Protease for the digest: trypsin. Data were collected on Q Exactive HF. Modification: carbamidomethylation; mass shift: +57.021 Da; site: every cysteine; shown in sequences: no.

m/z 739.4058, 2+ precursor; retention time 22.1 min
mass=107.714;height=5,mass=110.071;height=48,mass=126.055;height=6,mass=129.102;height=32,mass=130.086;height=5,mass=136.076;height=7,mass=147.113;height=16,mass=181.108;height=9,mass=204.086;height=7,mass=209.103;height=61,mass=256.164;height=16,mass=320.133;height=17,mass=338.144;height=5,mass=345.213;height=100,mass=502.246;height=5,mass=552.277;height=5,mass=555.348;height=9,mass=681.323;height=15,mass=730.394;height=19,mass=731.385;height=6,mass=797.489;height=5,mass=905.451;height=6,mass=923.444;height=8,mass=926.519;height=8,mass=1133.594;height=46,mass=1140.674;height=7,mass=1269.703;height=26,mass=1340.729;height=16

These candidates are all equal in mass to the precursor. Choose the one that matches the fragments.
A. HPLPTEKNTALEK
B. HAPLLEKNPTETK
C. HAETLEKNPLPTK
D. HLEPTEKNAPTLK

Pick C, HAETLEKNPLPTK. Per candidate, the matched b and y ions number 2 for A, 4 for B, 14 for C and 2 for D.

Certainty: 99%
Ion assignments: y3 at 345.213, b2 at 209.103, imm. H at 110.071, b10 at 1133.594, y1-H2O at 129.102, y11 at 1269.703, p-H2O^2+ at 730.394, b3-H2O at 320.133, y12 at 1340.729, y1 at 147.113, b6 at 681.323, a2 at 181.108, y5 at 555.348, b8 at 923.444, y8 at 926.519, y10 at 1140.674, b8-H2O at 905.451, b9-NH3^2+ at 502.246, y7 at 797.489, b5 at 552.277, b3 at 338.144, y1-NH3 at 130.086